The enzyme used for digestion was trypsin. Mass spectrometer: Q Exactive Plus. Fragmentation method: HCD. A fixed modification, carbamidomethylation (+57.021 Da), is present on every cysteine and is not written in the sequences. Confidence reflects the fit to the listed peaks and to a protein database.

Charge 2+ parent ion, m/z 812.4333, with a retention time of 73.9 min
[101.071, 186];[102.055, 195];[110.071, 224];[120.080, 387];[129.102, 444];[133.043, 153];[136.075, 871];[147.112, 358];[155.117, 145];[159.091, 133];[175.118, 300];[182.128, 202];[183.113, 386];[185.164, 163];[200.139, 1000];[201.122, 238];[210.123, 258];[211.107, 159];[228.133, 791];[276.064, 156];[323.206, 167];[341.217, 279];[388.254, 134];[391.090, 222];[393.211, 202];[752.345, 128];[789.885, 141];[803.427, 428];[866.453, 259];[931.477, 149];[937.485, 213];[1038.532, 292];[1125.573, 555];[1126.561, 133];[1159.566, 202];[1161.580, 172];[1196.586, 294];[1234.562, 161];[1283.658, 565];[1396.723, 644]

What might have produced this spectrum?
QVISASTATFTELQK (99%)

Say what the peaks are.
101.071 a1, 102.055 immonium E, 120.080 immonium F, 129.102 y1-H2O, 147.112 y1, 183.113 internal IS-H2O, 200.139 a2, 201.122 internal IS, 210.123 b2-H2O, 211.107 b2-NH3, 228.133 b2, 323.206 b3-H2O, 341.217 b3, 388.254 y3, 803.427 parent-H2O++, 866.453 y7, 937.485 y8, 1038.532 y9, 1125.573 y10, 1396.723 y13

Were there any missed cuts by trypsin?
It has none.

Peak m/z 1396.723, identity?
mz=1396.723; ion=y13; description=the last 13 residues (ISASTATFTELQK), charge 1+

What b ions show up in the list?
b2 and b3.

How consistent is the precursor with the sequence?
Theory gives m/z 812.4331; the error is then +0.3 ppm.